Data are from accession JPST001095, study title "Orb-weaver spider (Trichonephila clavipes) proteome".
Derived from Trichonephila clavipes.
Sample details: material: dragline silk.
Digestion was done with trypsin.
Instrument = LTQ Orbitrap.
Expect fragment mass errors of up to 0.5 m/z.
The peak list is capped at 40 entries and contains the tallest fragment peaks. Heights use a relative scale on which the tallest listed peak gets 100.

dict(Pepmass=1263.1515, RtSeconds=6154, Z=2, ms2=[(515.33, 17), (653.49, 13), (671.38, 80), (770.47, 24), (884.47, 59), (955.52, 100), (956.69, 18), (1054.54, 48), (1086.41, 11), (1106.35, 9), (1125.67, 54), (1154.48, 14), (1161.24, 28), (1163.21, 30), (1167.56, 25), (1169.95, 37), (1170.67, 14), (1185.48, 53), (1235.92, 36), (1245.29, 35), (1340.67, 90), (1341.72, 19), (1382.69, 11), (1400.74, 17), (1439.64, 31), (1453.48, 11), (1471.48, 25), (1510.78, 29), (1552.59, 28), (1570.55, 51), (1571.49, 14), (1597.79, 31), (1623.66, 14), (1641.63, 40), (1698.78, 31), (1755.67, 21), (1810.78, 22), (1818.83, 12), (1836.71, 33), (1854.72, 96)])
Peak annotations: 515.33 is y6; 671.38 is y7; 770.47 is y8; 884.47 is y9; 955.52 is y10; 956.69 is y10 M+1; 1054.54 is y11; 1086.41 is b12; 1106.35 is y23^2+; 1125.67 is y12; 1161.24 is b25-18^2+; 1163.21 is y25^2+; 1167.56 is b13-18; 1185.48 is b13; 1340.67 is y14; 1341.72 is y14 M+1; 1382.69 is b15-18; 1400.74 is b15; 1439.64 is y15; 1471.48 is b16; 1510.78 is y16; 1552.59 is b17-18; 1570.55 is b17; 1571.49 is b17 M+1; 1597.79 is y17; 1623.66 is b18-18; 1641.63 is b18; 1698.78 is y18; 1755.67 is b19; 1854.72 is b20
Peptide call: ISGGPSSQITSAVSQAVANVRPGSSPA
Certainty: near certain
Modifications: none; Monoisotopic mass: 2524.2881 Da; Precursor mass error: +0.1 ppm; Bonds covered: 14 of 26; Protein match: Aciniform spidroin 1A variant 1 (AcSp1A1, A0A8X6WHC4); Observed mass: 2524.288 Da; Stretches of unproven order: I1-S2, P5-I9, S14-Q15, P22-A27